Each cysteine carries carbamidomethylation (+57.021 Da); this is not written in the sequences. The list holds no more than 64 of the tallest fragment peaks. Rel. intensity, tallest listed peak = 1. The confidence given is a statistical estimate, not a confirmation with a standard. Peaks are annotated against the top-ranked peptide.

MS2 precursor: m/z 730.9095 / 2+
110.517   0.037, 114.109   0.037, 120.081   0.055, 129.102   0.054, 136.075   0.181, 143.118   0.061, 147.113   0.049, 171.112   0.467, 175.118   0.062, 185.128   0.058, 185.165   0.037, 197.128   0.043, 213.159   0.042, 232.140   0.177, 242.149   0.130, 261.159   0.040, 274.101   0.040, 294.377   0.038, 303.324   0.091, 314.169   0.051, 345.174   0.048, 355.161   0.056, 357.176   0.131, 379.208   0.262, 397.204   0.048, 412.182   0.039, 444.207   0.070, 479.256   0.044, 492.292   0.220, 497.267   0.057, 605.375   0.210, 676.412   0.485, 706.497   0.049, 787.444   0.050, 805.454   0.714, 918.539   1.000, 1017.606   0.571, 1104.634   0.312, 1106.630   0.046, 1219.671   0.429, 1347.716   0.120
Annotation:
y1: 175.12
y2: 232.14
y3: 379.21
y4: 492.29
y5: 605.38
y6: 676.41
y7: 805.45
y8: 918.54
y9: 1017.61
y10: 1104.63
y11: 1219.67
y13: 1347.72
b2: 171.11
b3: 242.15
b4: 357.18
b5: 444.21
y7-H2O: 787.44
a2: 143.12
internal AL: 185.13
internal VL-CO: 185.17
internal VL: 213.16
internal LF: 261.16
internal AN(deam)S: 274.10
internal LEA: 314.17
F immonium: 120.08
Proposed peptide: LGAN(deam)SVLEALLFGR, 99%
Modified residues: deamidation on N4; Elemental formula: C66H109N17O20; Monoisotopic mass: 1459.8035 Da; Explained intensity: 86%; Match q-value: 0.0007; Measured neutral mass: 1459.804 Da; Residues the ladder does not order: none

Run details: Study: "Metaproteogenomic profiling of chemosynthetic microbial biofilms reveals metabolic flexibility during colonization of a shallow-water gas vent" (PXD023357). Conditions of this sample: organism: microbial mat metagenome (Epsilon- and Gammaproteobacteria); material: filamentous microbial biofilm; setting: shallow-water marine gas vent, about 3 m depth; extract: total protein, Laemmli buffer and urea, in-gel trypsin digest; method: label-free nanoLC-MS/MS, C18, Q Exactive HF, data-dependent acquisition. Proteolytic enzyme: trypsin.